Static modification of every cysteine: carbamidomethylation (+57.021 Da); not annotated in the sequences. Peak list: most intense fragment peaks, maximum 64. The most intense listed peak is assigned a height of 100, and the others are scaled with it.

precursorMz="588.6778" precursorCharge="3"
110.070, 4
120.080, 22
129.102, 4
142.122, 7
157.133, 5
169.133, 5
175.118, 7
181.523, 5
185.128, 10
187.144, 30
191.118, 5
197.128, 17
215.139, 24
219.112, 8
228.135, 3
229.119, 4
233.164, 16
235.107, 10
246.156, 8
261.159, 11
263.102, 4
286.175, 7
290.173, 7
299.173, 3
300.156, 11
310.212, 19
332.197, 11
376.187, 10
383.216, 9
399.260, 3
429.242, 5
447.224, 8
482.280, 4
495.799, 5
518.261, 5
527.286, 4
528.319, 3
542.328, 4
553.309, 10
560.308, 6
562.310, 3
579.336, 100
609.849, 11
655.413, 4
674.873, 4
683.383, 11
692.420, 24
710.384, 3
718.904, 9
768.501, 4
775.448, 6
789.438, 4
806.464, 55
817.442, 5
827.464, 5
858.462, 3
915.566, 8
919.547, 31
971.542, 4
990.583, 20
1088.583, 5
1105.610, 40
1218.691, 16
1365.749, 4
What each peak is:
y5: 579.34
y7: 806.46
y10: 1105.61
y8: 919.55
a2: 187.14
b2: 215.14
y6: 692.42
imm(F): 120.08
y9: 990.58
b3-H2O: 310.21
b2-H2O: 197.13
int FL-CO: 233.16
y11: 1218.69
y12 2+: 683.38
int LAF: 332.20
y11 2+: 609.85
int LDA: 300.16
int FL: 261.16
y10 2+: 553.31
int FLD: 376.19
int LA: 185.13
y13 2+: 718.90
y3: 383.22
int AFLD: 447.22
int AF: 219.11
y2: 246.16
y5 2+: 290.17
y1: 175.12
int TLA: 286.18
y14 2+: 775.45
int AF-CO: 191.12
b8-H2O: 827.46
y9 2+: 495.80
int LA-CO: 157.13
y10-NH3: 1088.58
y4: 482.28
y7-NH3: 789.44
imm(H): 110.07
y12-NH3 2+: 674.87
int LD: 229.12
int LN: 228.14
y5-NH3: 562.31
int ALN: 299.17
y13-NH3 2+: 710.38
b5-H2O: 528.32
b4: 399.26
Best match: LTLAFLDALNLPVHAR (0.99)
Modified residues: none
Calculated monoisotopic mass: 1763.0094 Da
Share of listed intensity explained: 88%
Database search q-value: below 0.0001
Observed mass: 1763.012 Da
Residues the ladder does not order: L1-T2

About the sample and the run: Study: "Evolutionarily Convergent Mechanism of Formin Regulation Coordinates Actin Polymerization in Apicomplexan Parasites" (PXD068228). The sample was obtained from Toxoplasma gondii ME49. Sample conditions: strain: ME49; extract: in-gel tryptic digest. Protease for the digest: trypsin. Instrument | Orbitrap Eclipse.